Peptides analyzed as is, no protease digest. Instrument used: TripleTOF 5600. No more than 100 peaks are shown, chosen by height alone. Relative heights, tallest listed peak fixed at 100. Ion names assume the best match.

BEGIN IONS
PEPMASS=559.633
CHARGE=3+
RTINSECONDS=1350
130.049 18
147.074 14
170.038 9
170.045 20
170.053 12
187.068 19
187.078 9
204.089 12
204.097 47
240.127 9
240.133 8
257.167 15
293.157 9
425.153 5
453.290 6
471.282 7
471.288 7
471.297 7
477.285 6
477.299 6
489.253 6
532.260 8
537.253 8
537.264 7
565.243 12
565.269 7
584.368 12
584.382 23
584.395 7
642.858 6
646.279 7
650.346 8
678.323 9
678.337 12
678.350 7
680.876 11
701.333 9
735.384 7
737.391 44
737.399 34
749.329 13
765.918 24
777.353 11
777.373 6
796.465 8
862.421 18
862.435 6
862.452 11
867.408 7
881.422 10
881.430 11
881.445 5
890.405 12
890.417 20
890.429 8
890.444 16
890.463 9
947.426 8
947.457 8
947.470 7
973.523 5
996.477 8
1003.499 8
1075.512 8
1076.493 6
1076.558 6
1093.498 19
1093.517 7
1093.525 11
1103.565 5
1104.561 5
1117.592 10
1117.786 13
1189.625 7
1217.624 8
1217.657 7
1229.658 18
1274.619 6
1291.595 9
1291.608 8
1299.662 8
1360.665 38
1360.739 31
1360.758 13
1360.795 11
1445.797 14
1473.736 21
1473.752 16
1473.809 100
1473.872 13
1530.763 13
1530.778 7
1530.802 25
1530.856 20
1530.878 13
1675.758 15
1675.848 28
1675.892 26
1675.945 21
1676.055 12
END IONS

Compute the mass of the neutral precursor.
Using (m/z − 1.00728) × 3, the mass is 1675.877 Da.

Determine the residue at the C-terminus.
That is glutamine (Q).

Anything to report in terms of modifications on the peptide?
Nope.

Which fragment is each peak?
147.074: y1 +Q
204.097: y2 +G
881.430: y7
996.477: y8 +D
1093.517: y9 +P
257.167: b2 +KQ
471.297: b4 +TI
584.382: b5 +I
796.465: b7 +PD
1229.658: b10 +YRN
1360.739: b11 +M
680.876: b11++
1473.809: b12 +I
737.399: b12++
1530.802: b13 +G
765.918: b13++
130.049: y1-NH3
187.068: y2-NH3
701.333: y6-NH3
1075.512: y9-H2O
1076.493: y9-NH3
1189.625: y10-NH3
1530.778: y13-H2O
240.133: b2-NH3
453.290: b4-H2O
1445.797: a12
532.260: int(PDYR)
565.269: int(YRNM)
777.353: int(PDYRNM)

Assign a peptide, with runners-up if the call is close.
1. KQTIIPDYRNMIGQ	confident

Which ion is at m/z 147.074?
The signal at m/z 147.074 is annotated y1: the last residue (Q), charge 1+.

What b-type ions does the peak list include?
b2, b4, b5, b7, b10, b11, b12 and b13.